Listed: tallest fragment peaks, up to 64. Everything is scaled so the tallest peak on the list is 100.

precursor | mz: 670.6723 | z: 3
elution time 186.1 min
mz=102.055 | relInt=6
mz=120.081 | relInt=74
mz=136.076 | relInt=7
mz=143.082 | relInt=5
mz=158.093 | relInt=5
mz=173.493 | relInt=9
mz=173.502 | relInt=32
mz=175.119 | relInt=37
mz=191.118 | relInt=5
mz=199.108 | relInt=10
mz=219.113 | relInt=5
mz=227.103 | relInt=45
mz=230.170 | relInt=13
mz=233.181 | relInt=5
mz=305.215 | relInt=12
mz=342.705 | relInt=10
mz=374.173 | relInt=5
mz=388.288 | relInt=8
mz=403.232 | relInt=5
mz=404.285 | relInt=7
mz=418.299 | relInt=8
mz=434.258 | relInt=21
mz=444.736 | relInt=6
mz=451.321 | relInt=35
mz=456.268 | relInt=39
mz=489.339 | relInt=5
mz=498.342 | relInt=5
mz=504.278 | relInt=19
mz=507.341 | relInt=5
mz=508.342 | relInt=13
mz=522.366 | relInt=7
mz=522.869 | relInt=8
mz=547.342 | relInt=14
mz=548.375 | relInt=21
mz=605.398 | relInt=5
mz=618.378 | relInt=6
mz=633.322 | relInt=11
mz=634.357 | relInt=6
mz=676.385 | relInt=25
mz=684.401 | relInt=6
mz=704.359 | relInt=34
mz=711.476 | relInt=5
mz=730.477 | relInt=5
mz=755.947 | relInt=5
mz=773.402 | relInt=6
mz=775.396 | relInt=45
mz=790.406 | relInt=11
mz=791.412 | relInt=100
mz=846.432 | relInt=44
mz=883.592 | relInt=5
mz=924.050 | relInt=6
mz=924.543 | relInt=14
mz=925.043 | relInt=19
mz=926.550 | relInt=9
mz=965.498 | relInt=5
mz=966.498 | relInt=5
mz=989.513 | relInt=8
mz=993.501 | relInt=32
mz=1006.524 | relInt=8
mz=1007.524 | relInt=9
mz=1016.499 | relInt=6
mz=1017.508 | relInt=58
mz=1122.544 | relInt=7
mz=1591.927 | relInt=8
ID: (tmtpro)-ELEDPEFAAAETLDR
Estimated confidence: 99%
Elemental formula: C81[13C]7H137N19[15N]2O32; Calculated mass: 2008.9914 Da; Cleavages seen: 13 of 14; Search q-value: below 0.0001; From protein: Spermatogenesis-associated serine-rich protein 2 (Spats2, Q8K1N4); Location: 159-173; Organism: Mus musculus; Measured neutral mass: 2008.995 Da
What each peak is: 102.055 E immonium; 120.081 F immonium; 143.082 internal AA; 158.093 y1-NH3; 175.119 y1; 191.118 internal FA-CO; 199.108 internal PE-CO; 219.113 internal FA; 227.103 internal PE; 305.215 tag ion; 374.173 internal PEF; 403.232 y3; 434.258 b1; 504.278 y4; 547.342 b2; 633.322 y5; 676.385 b3; 704.359 y6; 773.402 b4-H2O; 775.396 y7; 791.412 b4; 846.432 y8; 989.513 a6; 993.501 y9; 1017.508 b6; 1122.544 y10

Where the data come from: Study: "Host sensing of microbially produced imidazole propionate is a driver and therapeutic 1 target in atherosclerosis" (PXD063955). The sample was obtained from Mus musculus. The proteins underwent trypsin digestion. Acquisition details: instrument Orbitrap Fusion, fragmentation HCD.